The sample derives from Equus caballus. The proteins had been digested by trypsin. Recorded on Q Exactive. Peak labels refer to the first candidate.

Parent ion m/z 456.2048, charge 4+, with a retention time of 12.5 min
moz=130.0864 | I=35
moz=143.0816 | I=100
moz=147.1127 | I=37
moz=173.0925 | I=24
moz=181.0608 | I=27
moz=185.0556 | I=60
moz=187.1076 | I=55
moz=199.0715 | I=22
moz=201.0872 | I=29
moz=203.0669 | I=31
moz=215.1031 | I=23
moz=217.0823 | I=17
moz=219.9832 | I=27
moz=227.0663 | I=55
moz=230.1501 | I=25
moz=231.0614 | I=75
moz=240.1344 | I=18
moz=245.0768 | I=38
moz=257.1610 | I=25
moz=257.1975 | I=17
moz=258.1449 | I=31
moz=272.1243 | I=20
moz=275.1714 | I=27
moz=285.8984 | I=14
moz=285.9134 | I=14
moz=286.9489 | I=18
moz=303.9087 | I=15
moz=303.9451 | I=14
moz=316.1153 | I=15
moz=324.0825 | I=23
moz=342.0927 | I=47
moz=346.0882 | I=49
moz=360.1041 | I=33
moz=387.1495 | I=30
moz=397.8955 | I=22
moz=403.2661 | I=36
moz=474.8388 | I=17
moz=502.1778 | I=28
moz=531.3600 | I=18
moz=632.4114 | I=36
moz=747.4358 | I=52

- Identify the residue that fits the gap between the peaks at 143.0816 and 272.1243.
  They sit 129.0427 apart, and that matches glutamate (E) (residue mass 129.0426).

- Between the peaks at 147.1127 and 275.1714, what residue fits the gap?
  Here the gap is 128.0587, a match for glutamine (Q) with its residue mass of 128.0586.

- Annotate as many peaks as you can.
  147.1127 y1 +K
275.1714 y2 +Q
403.2661 y3 +K
531.3600 y4 +K
632.4114 y5 +T
747.4358 y6 +D
143.0816 b2 +AA
272.1243 b3 +E
387.1495 b4 +D
502.1778 b5 +D
130.0864 y1-NH3
257.1610 y2-H2O
258.1449 y2-NH3
316.1153 internal AED
342.0927 internal EDD-H2O
346.0882 internal DDD
360.1041 internal EDD

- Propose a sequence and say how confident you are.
  AAEDDEDDDVDTKKQK
Chance of being right: 0.99

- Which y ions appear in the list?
  y1, y2, y3, y4, y5 and y6.

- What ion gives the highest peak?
  Ion b2 is the peak at m/z 143.0816: the first 2 residues (AA), charge 1+.

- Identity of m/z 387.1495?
  What appears at m/z 387.1495 is b4, namely the first 4 residues (AAED), charge 1+.